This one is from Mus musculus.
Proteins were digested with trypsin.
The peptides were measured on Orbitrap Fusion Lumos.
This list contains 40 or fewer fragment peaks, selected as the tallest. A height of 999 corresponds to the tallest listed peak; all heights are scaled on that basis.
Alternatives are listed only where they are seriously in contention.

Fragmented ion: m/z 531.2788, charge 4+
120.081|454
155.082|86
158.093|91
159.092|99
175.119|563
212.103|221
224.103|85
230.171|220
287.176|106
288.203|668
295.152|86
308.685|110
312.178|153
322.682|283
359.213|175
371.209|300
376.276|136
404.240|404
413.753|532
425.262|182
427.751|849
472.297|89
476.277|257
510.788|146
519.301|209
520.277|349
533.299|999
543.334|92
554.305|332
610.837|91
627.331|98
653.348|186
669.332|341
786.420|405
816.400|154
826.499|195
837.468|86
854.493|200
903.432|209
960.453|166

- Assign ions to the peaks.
  175.119  y1 +R
312.178  y2 +H
425.262  y3 +L
554.305  y4 +E
669.332  y5 +D
816.400  y6 +F
903.432  y7 +S
960.453  y8 +G
322.682  b3 2+ +[+229.1629]-REE
371.209  b4 2+ +P
854.493  b5 +L
427.751  b5 2+
476.277  b6 2+ +P
533.299  b7 2+ +N
158.093  y1-NH3
295.152  y2-NH3
627.331  b3-NH3
837.468  b5-NH3
826.499  a5
155.082  PG internal
212.103  PN internal
120.081  Imm-F
230.171  tag ion

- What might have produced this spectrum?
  {"[+229.1629]-REEPLPNPGSFDELHR": 0.99}

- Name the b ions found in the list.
  b3, b4, b5, b6 and b7.